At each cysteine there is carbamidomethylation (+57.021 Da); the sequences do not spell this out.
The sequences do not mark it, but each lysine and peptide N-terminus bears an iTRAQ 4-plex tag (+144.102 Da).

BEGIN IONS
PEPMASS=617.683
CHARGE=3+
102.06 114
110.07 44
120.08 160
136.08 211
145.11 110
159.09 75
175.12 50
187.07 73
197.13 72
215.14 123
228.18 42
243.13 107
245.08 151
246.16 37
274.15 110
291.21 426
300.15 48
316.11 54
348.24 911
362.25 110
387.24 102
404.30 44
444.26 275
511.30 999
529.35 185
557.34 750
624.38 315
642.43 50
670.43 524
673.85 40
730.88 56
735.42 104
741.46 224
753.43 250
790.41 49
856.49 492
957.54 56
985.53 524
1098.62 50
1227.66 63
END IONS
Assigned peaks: y1 at 291.21, y2 at 348.24, y3 at 511.30, y4 at 624.38, y5 at 753.43, b1 at 274.15, b2 at 387.24, b3 at 444.26, b4 at 557.34, b5 at 670.43, b6 at 741.46, b7 at 856.49, b8 at 985.53, b9 at 1098.62, b10 at 1227.66, y5-H2O at 735.42, a1 at 246.16, a4 at 529.35, a5 at 642.43, a8 at 957.54, internal AD at 187.07, internal EI-CO at 215.14, internal EI at 243.13, internal DE at 245.08, internal LAD at 300.15, internal ADE at 316.11, immonium E at 102.06, immonium Y at 136.08, whole tag at 145.11
Best match: EIGLLADEIEIYGK
Confidence in the match: very strong, 99%
Could also be: -
PTMs: only the fixed ones | Share of listed intensity explained: 91% | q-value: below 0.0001 | Order not fixed by the main ion series: none

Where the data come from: Taxonomy: Mus musculus. Peptides were produced with trypsin as the protease. The spectra were recorded on Q Exactive.